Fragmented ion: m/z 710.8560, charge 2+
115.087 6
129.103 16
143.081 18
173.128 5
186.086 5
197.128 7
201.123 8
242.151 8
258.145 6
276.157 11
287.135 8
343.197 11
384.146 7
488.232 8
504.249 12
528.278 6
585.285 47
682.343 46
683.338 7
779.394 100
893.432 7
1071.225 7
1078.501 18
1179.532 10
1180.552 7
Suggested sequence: AAVTGQNPPPPDEK [near certain, 99%]
Modified residues: none | Formula: C61H97N17O22 | Calculated monoisotopic mass: 1419.6994 Da | Share of listed intensity explained: 85% | Bonds covered: 9 of 13 | Precursor neutral mass: 1419.697 Da
Fragment ions:
- y7, 779.394
- y5, 585.285
- y6, 682.343
- b2, 143.081
- y10, 1078.501
- y1-H2O, 129.103
- b4, 343.197
- y2, 276.157
- b3, 242.151
- y4, 488.232
- internal-TGQ, 287.135
- internal-VT, 201.123
- y8, 893.432
- y2-H2O, 258.145
- b6, 528.278
- a2, 115.087
- internal-GQ, 186.086
- internal-VT-CO, 173.128

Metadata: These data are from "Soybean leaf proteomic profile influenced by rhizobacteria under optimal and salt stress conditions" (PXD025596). The sample material stems from Glycine max. The sample: material: leaf; setting: growth chamber, vermiculite; time: 28 days after planting. Cleaved with trypsin. Spectrometer: Q Exactive HF.